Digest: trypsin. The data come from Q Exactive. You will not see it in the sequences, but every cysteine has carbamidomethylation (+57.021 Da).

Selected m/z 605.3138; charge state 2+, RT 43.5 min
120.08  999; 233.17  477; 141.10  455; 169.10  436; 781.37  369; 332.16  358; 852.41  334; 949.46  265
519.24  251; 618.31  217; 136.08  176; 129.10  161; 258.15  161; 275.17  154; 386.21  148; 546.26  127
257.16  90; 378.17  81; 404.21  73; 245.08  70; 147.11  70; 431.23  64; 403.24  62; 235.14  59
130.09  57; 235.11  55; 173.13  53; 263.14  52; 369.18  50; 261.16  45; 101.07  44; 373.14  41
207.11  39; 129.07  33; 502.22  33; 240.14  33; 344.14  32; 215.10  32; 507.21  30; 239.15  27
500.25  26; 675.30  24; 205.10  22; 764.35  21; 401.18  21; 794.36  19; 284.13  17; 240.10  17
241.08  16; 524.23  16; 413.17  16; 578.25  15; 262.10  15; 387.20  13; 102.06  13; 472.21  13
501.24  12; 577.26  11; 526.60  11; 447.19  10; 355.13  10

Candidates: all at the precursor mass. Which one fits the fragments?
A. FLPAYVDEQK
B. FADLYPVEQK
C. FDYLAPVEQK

FLPAYVDEQK, choice A.

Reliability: near certain, 99%
Fragment assignments:
  147.11 y1 +K
  275.17 y2 +Q
  404.21 y3 +E
  519.24 y4 +D
  618.31 y5 +V
  781.37 y6 +Y
  852.41 y7 +A
  949.46 y8 +P
  261.16 b2 +FL
  129.10 y1-H2O
  130.09 y1-NH3
  257.16 y2-H2O
  258.15 y2-NH3
  386.21 y3-H2O
  502.22 y4-NH3
  764.35 y6-NH3
  233.17 a2
  141.10 int(PA-CO)
  169.10 int(PA)
  207.11 int(AY-CO)
  215.10 int(VD)
  235.11 int(AY)
  235.14 int(YV-CO)
  245.08 int(DE)
  263.14 int(YV)
  332.16 int(PAY)
  344.14 int(VDE)
  355.13 int(DEQ-H2O)
  373.14 int(DEQ)
  378.17 int(YVD)
  431.23 int(PAYV)
  472.21 int(VDEQ)
  507.21 int(YVDE)
  546.26 int(PAYVD)
  101.07 immonium Q
  102.06 immonium E
  120.08 immonium F
  136.08 immonium Y